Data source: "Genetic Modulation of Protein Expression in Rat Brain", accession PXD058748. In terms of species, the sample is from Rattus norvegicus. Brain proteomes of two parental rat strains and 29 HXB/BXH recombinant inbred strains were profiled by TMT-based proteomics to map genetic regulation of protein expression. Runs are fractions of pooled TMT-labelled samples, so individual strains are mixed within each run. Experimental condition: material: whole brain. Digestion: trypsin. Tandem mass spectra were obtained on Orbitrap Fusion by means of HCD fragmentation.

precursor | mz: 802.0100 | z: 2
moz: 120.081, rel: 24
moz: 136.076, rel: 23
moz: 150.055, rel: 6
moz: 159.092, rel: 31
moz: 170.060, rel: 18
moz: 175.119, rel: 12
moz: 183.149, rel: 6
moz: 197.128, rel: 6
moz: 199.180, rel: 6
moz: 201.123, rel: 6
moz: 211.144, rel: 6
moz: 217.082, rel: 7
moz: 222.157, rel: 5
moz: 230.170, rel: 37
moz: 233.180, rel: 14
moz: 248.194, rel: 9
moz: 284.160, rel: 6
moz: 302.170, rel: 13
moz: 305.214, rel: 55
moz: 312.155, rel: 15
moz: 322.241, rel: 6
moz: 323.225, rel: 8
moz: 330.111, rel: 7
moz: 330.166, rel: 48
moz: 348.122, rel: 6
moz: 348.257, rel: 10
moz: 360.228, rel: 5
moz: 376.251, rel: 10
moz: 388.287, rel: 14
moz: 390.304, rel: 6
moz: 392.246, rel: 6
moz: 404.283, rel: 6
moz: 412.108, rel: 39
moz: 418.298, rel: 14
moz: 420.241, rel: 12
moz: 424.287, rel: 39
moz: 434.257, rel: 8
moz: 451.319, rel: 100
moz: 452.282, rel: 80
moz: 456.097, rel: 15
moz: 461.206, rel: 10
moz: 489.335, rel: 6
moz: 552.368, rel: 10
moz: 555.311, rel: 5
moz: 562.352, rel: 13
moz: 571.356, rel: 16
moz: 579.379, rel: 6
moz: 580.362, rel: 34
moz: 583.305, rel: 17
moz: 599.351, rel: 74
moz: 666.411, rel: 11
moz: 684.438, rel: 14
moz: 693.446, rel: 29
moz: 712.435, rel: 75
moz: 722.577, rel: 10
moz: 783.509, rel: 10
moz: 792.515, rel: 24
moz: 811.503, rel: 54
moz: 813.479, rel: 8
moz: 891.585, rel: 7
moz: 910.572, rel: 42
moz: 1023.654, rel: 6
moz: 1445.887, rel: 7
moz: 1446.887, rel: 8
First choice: (+304.21)-FFLVVIEK(+304.21)
Match probability: 99%
Modified residues: a TMTpro tag on the N-terminus and a TMTpro tag on K8
Elemental formula: C67[13C]14H129N11[15N]4O17
Share of listed intensity explained: 57%
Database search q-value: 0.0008
Fragment matches: immonium F (120.081), tag ion (305.214), int. FLV (360.228), a1 (424.287), y1 (451.319), b1 (452.282), y2-H2O (562.352), a2 (571.356), y2 (580.362), b2 (599.351), a3 (684.438), y3 (693.446), b3 (712.435), a4 (783.509), y4 (792.515), b4 (811.503), y5 (891.585), b5 (910.572), b6 (1023.654)